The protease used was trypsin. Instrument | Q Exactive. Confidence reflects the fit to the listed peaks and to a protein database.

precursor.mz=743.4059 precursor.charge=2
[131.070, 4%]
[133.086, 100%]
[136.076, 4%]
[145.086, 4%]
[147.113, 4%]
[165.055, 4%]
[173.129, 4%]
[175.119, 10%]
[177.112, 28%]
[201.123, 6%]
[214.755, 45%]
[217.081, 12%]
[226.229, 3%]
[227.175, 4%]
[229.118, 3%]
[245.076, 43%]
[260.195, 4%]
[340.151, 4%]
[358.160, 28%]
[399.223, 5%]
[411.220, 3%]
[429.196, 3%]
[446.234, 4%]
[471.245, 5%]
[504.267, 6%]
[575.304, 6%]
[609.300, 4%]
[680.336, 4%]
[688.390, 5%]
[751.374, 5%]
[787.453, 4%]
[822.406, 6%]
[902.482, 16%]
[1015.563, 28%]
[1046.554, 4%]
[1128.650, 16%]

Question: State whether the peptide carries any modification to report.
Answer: Yes, the peptide is modified: deamidation on Q2.

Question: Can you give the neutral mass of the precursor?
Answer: M = (m/z − 1.00728) × 2 = 1484.797 Da.

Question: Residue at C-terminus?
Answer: Lysine [K].

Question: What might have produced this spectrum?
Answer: DQ(+0.98)IILDVLAEDLK
Confidence in the match: firm

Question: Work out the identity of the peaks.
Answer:
147.113 → y1
201.123 → internal LD-CO
217.081 → a2
227.175 → internal II
229.118 → internal LD
245.076 → b2
260.195 → y2
340.151 → b3-H2O
358.160 → b3
399.223 → internal DVLA
429.196 → internal LAED
471.245 → b4
504.267 → y4
575.304 → y5
688.390 → y6
787.453 → y7
902.482 → y8
1015.563 → y9
1128.650 → y10

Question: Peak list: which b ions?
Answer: b2, b3 and b4.

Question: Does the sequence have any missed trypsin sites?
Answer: No missed cleavages.

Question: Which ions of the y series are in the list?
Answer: y1, y2, y4, y5, y6, y7, y8, y9 and y10.